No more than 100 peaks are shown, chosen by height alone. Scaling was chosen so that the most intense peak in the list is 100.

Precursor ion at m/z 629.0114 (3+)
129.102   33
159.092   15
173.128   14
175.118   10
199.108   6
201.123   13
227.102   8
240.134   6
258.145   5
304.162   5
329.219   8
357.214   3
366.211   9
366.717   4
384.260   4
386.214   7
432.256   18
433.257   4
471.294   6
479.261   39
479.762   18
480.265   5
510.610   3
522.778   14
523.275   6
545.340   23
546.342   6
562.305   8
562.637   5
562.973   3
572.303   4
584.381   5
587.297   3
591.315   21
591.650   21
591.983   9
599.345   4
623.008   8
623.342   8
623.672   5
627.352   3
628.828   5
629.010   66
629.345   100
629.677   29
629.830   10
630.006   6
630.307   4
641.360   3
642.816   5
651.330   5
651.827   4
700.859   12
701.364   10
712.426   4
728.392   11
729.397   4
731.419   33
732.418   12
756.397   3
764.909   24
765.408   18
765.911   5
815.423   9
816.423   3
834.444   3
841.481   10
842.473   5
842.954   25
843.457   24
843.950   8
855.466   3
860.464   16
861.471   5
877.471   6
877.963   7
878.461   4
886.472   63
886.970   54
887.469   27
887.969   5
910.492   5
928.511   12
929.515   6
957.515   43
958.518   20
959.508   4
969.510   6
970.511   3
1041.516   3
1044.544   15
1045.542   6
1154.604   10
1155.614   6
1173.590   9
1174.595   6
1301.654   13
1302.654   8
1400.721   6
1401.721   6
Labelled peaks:
159.092: Imm-W
173.128: a2
175.118: y1
199.108: int. PE-CO
201.123: b2
227.102: int. PE
240.134: b3-H2O
258.145: b3
304.162: y2
329.219: a4
357.214: b4
366.211: y5++
384.260: int. GVKV
432.256: y3
433.257: y3 iso1
479.261: y7++
479.762: y7++ iso1
480.265: y7++ iso2
522.778: y8++
523.275: y8++ iso1
545.340: y4
546.342: y4 iso1
562.305: y14+++
562.637: y14+++ iso1
562.973: y14+++ iso2
584.381: b6
587.297: y9++
591.315: y15+++
591.650: y15+++ iso1
591.983: y15+++ iso2
623.008: prec-H2O+++
623.342: prec-H2O+++ iso1
623.672: prec-H2O+++ iso2
629.010: prec+++
629.345: prec+++ iso1
629.677: prec+++ iso2
630.006: prec+++ iso3
642.816: y10-NH3++
651.330: y10++
651.827: y10++ iso1
700.859: y11++
701.364: y11++ iso1
712.426: b7
731.419: y5
732.418: y5 iso1
756.397: y12-NH3++
764.909: y12++
765.408: y12++ iso1
765.911: y12++ iso2
834.444: y14-NH3++
841.481: b8
842.954: y14++
843.457: y14++ iso1
860.464: y6
861.471: y6 iso1
877.471: y15-H2O++
877.963: y15-NH3++
878.461: y15-NH3++ iso1
886.472: y15++
886.970: y15++ iso1
887.469: y15++ iso2
887.969: y15++ iso3
910.492: b9-H2O
928.511: b9
929.515: b9 iso1
957.515: y7
958.518: y7 iso1
1044.544: y8
1045.542: y8 iso1
1154.604: b11
1173.590: y9
1174.595: y9 iso1
1301.654: y10
1302.654: y10 iso1
1400.721: y11
1401.721: y11 iso1
Peptide call: ISGVKVQESPEWLKER (high)
Molecular formula: C84H137N23O26; Error: +1.0 ppm; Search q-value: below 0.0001; Source protein: Phenylalanine--tRNA ligase beta subunit (pheT, B2UP38); Position in protein: 222-237; Observed mass: 1884.012 Da; Residues whose order the peaks leave open: none
Likely interfering peptide: TSVNDLQLPNR, 2+, precursor 628.83. Ions: y3 386.214, b6 630.307, y7 855.466, y8 969.510, y10 1155.614

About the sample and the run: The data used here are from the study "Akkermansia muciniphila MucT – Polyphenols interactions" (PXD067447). Organism of origin: Akkermansia muciniphila ATCC BAA-835. Sample details: strain: MucT (ATCC BAA-835); material: cells; medium: basal medium; treatment: vehicle control; time: 21 h. Protease: trypsin. The spectra come from Orbitrap Exploris 480, and fragmentation was by HCD.